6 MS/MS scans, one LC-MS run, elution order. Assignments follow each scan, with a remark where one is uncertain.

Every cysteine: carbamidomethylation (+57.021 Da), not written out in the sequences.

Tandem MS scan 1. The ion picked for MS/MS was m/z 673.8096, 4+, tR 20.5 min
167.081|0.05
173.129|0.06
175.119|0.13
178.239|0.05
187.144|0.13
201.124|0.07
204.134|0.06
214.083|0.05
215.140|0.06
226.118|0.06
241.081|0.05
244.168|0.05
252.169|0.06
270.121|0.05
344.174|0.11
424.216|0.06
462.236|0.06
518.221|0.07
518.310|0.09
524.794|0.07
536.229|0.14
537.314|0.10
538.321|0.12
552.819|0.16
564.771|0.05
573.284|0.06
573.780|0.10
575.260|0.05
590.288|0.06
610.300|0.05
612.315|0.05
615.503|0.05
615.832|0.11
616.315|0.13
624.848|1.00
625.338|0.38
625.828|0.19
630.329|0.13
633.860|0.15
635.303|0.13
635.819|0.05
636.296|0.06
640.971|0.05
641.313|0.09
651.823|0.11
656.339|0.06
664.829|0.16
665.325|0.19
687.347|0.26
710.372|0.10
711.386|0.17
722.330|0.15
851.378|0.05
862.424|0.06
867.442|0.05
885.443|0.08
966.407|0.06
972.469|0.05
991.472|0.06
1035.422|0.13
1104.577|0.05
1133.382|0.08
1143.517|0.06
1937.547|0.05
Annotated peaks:
y1	175.119
y4	462.236
y5	590.288
y6	687.347
y6++	344.174
y8	885.443
y9	972.469
y8-H2O	867.442
Suggested sequence: AKPAAQSEEETATS(ph)PAASPTPQSAER (0.30); alternatively AKPAAQS(ph)EEETATSPAASPTPQSAER (0.10); alternatively AKPAAQSEEET(ph)ATSPAASPTPQSAER (0.05); alternatively AKPAAQSEEETAT(ph)SPAASPTPQSAER (0.05)

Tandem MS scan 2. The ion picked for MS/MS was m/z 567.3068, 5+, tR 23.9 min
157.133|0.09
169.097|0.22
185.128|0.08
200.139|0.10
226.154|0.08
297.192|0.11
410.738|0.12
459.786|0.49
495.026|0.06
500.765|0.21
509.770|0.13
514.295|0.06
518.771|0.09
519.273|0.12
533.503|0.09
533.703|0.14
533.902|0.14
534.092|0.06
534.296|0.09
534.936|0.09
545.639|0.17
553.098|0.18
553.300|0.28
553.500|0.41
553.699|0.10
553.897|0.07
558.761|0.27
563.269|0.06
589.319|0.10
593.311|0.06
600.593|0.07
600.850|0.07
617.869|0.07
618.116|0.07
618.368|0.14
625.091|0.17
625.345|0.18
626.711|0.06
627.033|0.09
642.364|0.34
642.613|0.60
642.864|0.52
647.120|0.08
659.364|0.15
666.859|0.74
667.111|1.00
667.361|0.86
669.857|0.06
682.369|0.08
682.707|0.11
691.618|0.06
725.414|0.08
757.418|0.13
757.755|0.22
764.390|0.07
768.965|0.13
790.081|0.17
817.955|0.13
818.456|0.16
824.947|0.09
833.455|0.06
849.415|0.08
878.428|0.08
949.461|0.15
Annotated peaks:
y8++	459.786
y11++	669.857
y14++	817.955
y14+++	545.639
y15+++	589.319
y17+++	659.364
y20+++	790.081
y24^5	553.098
b2	169.097
y14-H3PO4++	768.965
b17-NH3++	949.461
y24^5 iso1	553.300
y24^5 iso2	553.500
y24^5 iso3	553.699
y14++ iso1	818.456
Suggested sequence: APPAKPKS(ph)PLMPAKPRS(ph)PPRPAKPR (0.90)
PTMs: phosphorylation on S8 and phosphorylation on S17; Molecular formula: C121H208N38O34P2S; Matched intensity: 26%; Species: Mus musculus

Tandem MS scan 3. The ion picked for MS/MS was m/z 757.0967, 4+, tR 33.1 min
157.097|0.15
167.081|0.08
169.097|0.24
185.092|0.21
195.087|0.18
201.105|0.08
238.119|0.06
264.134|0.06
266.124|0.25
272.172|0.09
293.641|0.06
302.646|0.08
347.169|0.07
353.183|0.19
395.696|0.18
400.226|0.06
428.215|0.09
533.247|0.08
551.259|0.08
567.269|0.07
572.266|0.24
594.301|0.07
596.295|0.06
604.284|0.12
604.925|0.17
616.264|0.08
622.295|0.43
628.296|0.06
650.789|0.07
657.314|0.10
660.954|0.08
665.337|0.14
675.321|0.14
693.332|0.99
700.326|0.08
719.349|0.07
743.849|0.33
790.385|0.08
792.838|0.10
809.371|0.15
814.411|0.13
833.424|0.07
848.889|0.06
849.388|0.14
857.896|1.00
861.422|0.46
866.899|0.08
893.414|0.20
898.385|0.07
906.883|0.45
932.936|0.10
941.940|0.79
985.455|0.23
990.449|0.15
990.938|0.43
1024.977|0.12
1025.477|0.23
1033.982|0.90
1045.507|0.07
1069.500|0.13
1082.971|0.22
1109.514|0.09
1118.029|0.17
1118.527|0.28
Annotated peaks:
y2	272.172
y6	814.411
y13++	792.838
y15++	906.883
y15+++	604.925
y17++	990.938
y17+++	660.954
y19++	1082.971
b2	195.087
b3	266.124
b6	551.259
b7	622.295
b8	693.332
b8++	347.169
b9	790.385
b9++	395.696
b10	861.422
b12	1045.507
y12-H3PO4++	700.326
y13-H3PO4++	743.849
y14-H3PO4++	809.371
y15-H3PO4++	857.896
y16-H3PO4++	893.414
y17-H3PO4++	941.940
y18-H3PO4++	985.455
y19-H3PO4++	1033.982
y20-H3PO4++	1069.500
y21-H3PO4++	1118.029
b6-H2O	533.247
b7-H2O	604.284
b7-H2O++	302.646
b8-H2O	675.321
a7	594.301
a8	665.337
a10	833.424
int(PS-CO)	157.097
int(PS-H2O)	167.081
int(AP)	169.097
int(PS)	185.092
int(PAPS)	353.183
int(PSTAA)	428.215
y21-H3PO4++ iso1	1118.527
Suggested sequence: GHAPSTAAPAPSPAPMSSS(ph)VQSDEERQPR (0.35); alternatively GHAPSTAAPAPSPAPMSS(ph)SVQSDEERQPR (0.35); alternatively GHAPSTAAPAPSPAPMSSSVQS(ph)DEERQPR (0.20); alternatively GHAPSTAAPAPSPAPMS(ph)SSVQSDEERQPR (0.10)
Species: Mus musculus

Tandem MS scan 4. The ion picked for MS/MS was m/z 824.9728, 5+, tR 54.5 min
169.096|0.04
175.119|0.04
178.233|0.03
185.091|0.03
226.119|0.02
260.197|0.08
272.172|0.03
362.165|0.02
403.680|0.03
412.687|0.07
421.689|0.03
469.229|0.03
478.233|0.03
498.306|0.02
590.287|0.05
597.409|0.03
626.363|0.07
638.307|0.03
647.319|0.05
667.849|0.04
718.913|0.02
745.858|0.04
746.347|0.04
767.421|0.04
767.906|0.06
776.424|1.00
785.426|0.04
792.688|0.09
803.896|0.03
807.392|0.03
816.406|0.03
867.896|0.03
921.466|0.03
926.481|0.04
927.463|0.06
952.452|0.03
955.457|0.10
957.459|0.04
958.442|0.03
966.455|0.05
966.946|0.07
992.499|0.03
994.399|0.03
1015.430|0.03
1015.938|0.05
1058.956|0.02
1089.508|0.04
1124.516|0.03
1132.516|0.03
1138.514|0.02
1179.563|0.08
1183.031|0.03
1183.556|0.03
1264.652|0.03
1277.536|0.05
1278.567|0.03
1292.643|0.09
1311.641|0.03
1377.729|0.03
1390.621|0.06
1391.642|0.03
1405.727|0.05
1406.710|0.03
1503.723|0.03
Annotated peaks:
y1	175.119
y18++	1015.430
y19++	1058.956
b8++	421.689
b9	955.457
b9++	478.233
b13	1311.641
b19++	952.452
y18-H3PO4++	966.455
y22-H3PO4++	1132.516
y23-H3PO4++	1183.031
b7-H2O++	362.165
b8-H2O++	412.687
b9-H2O++	469.229
b13-H2O++	647.319
b14-NH3	1391.642
a9	927.463
y18++ iso1	1015.938
Suggested sequence: SRGEHSSTLPASTPSYTSGTSPTSLSSLEEDSDSS(ph)PSRR (0.20); alternatively SRGEHSSTLPASTPSYTSGTSPTSLSSLEEDSDSSPS(ph)RR (0.05); alternatively SRGEHSSTLPASTPSYTSGTSPTSLSSLEEDSDS(ph)SPSRR (0.05); alternatively SRGEHSSTLPASTPSYTSGTSPTSLS(ph)SLEEDSDSSPSRR (0.05)

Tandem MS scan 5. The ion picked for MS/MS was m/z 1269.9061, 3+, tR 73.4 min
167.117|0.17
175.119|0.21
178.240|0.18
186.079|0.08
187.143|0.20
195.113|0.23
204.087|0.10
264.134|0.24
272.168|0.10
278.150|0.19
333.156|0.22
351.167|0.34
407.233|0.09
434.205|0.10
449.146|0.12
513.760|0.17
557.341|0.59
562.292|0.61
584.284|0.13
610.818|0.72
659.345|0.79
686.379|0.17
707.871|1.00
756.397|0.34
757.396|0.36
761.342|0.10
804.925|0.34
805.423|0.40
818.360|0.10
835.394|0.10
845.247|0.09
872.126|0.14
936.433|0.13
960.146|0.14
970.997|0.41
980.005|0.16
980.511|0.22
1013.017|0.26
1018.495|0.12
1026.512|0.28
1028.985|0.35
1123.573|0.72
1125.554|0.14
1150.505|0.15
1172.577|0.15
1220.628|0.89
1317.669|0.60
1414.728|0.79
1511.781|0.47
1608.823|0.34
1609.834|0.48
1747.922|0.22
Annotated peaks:
y1	175.119
y5	557.341
y6	686.379
y9	1026.512
y9++	513.760
y10	1123.573
y10++	562.292
y11	1220.628
y11++	610.818
y12	1317.669
y12++	659.345
y13	1414.728
y13++	707.871
y14	1511.781
y14++	756.397
y15	1608.823
y15++	804.925
y19++	1028.985
b8	835.394
b9	936.433
y19-H3PO4++	980.005
b8-NH3	818.360
a2	187.143
int(PP-CO)	167.117
int(PP)	195.113
int(PPSS(ph))	449.146
y15++ iso1	805.423
y19-H3PO4++ iso1	980.511
y15 iso1	1609.834
Suggested sequence: TLGSQSFNTSDSTMLT(ph)PPSS(ph)PPPPPPPNEEPATLR (0.20); alternatively TLGSQSFNTSDS(ph)TMLTPPSS(ph)PPPPPPPNEEPATLR (0.15); alternatively TLGSQSFNTS(ph)DSTMLTPPSS(ph)PPPPPPPNEEPATLR (0.10); alternatively TLGSQSFNTSDST(ph)MLTPPSS(ph)PPPPPPPNEEPATLR (0.10)

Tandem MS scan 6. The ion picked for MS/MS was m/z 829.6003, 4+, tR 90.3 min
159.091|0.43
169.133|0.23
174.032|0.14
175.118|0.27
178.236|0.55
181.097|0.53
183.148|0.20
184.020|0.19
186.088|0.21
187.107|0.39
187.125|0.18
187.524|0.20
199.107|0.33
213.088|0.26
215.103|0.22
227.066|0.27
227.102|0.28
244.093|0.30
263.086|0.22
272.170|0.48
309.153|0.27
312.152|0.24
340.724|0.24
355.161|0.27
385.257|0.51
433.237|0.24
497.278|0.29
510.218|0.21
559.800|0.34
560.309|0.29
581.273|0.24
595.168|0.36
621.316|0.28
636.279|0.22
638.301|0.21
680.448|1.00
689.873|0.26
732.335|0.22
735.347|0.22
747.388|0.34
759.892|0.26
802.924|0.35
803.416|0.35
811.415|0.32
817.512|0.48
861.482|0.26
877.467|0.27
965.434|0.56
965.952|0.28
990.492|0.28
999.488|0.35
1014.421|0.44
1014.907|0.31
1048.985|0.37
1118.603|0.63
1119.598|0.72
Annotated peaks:
y1	175.118
y2	272.170
y3	385.257
y6	680.448
y6++	340.724
y7	817.512
y10	1118.603
y10++	559.800
y12++	689.873
y13++	747.388
y14++	811.415
b2	244.093
b2-NH3	227.066
y10 iso1	1119.598
Suggested sequence: QDS(ph)DS(ph)DVVDVEDTEQDFIGEDHPVVIPR (0.45); alternatively QDSDS(ph)DVVDVEDT(ph)EQDFIGEDHPVVIPR (0.25); alternatively QDS(ph)DSDVVDVEDT(ph)EQDFIGEDHPVVIPR (0.20)
Species: Mus musculus

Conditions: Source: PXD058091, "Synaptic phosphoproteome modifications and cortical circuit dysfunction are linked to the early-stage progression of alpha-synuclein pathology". The analysed material came from Mus musculus. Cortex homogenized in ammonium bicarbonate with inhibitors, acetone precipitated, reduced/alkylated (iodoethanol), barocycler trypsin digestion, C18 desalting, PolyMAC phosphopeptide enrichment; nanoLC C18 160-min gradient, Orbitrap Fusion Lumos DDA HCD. For digestion, trypsin was used. Instrument used: Orbitrap Fusion Lumos. Fragmentation used: HCD.